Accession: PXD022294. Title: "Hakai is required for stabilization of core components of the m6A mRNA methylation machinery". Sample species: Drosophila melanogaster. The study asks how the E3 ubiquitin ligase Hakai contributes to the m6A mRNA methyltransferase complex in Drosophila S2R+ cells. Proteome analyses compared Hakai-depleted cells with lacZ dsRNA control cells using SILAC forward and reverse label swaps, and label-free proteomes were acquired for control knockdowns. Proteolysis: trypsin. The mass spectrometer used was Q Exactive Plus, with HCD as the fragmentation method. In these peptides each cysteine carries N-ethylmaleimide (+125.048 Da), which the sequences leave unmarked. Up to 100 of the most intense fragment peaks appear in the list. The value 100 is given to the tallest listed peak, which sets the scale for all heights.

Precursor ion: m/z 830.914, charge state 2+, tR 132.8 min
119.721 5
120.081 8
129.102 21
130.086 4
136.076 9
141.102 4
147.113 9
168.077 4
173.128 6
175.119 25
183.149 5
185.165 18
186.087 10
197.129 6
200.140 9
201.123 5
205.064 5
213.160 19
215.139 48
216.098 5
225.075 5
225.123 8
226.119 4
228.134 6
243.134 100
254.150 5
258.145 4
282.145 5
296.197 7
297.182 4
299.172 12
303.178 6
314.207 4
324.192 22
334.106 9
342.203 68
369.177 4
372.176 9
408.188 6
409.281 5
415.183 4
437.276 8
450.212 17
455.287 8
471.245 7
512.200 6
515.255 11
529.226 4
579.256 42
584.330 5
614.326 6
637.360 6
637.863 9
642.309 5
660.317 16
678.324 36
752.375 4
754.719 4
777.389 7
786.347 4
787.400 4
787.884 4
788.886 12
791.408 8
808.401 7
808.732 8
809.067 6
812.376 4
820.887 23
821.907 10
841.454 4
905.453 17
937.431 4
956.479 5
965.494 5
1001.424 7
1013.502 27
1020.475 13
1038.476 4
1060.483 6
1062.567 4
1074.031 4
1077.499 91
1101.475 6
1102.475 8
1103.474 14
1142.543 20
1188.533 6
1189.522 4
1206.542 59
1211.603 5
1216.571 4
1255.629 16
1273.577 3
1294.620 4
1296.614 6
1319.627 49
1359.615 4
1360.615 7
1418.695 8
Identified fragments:
175.119 → y1 +R
303.178 → y2 +Q
450.212 → y3 +M(+15.99)
579.256 → y4 +E
678.324 → y5 +V
791.408 → y6 +L
905.453 → y7 +N
1020.475 → y8 +D
1077.499 → y9 +G
1206.542 → y10 +E
1319.627 → y11 +L
660.317 → y11++
1418.695 → y12 +V
243.134 → b2 +EL
342.203 → b3 +V
455.287 → b4 +L
584.330 → b5 +E
515.255 → y4-CH4SO
614.326 → y5-CH4SO
841.454 → y7-CH4SO
956.479 → y8-CH4SO
1013.502 → y9-CH4SO
1060.483 → y9-NH3
1142.543 → y10-CH4SO
1188.533 → y10-H2O
1189.522 → y10-NH3
1255.629 → y11-CH4SO
225.123 → b2-H2O
324.192 → b3-H2O
437.276 → b4-H2O
965.494 → b9-H2O
215.139 → a2
314.207 → a3
821.907 → precursor-H2O++
185.165 → int LV-CO
200.140 → int NL-CO
213.160 → int LV
228.134 → int NL
415.183 → int LEGD
Likeliest peptide: ELVLEGDNLVEM(+15.99)QR - confident
Calculated mass: 1659.8138 Da
Intensity explained: 68%
Backbone bonds with an ion: 12 of 13
From protein: Acetyl-CoA carboxylase, isoform A (Acc, A1Z784)
Position in protein: 1768-1781
Residues whose order the peaks leave open: E1-L2